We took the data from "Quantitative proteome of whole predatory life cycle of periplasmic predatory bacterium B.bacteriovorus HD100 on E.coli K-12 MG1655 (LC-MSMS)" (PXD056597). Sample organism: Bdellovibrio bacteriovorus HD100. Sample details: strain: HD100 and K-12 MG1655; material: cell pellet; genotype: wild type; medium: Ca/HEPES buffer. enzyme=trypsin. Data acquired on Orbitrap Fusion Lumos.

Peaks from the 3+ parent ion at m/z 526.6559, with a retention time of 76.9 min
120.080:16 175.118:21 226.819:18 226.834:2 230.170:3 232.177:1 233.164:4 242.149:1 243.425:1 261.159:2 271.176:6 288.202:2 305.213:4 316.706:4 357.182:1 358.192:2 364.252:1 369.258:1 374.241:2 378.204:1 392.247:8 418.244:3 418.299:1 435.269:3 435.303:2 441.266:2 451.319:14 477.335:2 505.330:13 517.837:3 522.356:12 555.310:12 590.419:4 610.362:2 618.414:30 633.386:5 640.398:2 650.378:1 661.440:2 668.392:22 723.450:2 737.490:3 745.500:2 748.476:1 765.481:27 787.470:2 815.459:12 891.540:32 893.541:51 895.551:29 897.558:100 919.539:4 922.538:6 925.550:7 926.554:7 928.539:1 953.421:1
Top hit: (tmtpro)-SYLFLQAK(tmtpro)
ID confidence: 0.99
Theoretical neutral mass: 1576.9474 Da
Precursor mass error: -1.0 ppm
Source protein: CUB domain-containing protein (Bd1247, Q6MNK4)
Location: 199-206
Residues whose order the peaks leave open: none
Labelled peaks: y1 at 451.319, y2 at 522.356, b1 at 392.247, b2 at 555.310, b3 at 668.392, b4 at 815.459, b5 at 928.539, y2-NH3 at 505.330, y3-NH3 at 633.386, y5-NH3 at 893.541, b3-H2O at 650.378, a1 at 364.252, a3 at 640.398, a4 at 787.470, internal-LFL at 374.241, imm F at 120.080, whole tag at 305.213